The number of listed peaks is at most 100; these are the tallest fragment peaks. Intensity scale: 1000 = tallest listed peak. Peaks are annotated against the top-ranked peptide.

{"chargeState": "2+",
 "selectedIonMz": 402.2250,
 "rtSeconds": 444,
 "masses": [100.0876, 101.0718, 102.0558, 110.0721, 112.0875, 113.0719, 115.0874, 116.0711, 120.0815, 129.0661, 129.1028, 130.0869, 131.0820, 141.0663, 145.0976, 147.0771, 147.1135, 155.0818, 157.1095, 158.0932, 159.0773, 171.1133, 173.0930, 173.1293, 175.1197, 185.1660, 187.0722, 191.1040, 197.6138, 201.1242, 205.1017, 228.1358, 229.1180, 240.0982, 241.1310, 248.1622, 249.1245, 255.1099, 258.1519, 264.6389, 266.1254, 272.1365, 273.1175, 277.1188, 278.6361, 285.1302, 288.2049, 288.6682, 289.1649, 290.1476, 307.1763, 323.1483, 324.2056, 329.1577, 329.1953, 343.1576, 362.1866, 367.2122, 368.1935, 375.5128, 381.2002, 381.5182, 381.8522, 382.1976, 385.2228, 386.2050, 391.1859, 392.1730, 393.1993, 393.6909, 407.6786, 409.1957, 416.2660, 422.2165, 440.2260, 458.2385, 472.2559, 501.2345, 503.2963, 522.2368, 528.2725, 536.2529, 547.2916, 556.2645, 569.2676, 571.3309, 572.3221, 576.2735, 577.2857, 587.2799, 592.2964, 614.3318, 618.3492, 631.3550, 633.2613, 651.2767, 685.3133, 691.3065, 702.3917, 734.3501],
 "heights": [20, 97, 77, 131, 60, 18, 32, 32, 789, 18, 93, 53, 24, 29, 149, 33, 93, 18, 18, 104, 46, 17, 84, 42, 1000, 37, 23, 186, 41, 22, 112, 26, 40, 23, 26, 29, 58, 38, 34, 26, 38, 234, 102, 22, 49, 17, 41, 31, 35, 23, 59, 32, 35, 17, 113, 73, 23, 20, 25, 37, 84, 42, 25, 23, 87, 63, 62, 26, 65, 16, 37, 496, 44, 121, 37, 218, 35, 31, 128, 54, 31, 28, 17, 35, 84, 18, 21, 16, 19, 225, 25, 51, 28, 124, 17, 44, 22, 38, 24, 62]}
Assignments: {"y1 +R": 175.1197, "y2 +L": 288.2049, "y4 +GA": 416.2660, "y5 +S": 503.2963, "y6 +Q": 631.3550, "y7 +A": 702.3917, "b2 +TA": 173.0930, "y1-18": 157.1095, "y1-17": 158.0932, "y6-17": 614.3318, "y6-18(2+)": 307.1763, "b2-18": 155.0818, "a2": 145.0976, "Q immonium": 101.0718, "R-17 immonium": 112.0875}
ID: TAQSGALR
How sure: confident
Mods: none | Calculated mass: 802.4297 Da | Error: +7.1 ppm | Matched intensity: 27% | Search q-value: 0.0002 | Protein: Alpha-taxilin (TXLNA, P40222) | Position in protein: 62-69 | Protein's organism: Homo sapiens | Precursor neutral mass: 802.435 Da

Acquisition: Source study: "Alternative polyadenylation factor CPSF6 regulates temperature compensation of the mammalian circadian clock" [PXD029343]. Origin (species): Homo sapiens. For digestion, trypsin was used. MS/MS on Q Exactive HF, fragmentation by HCD.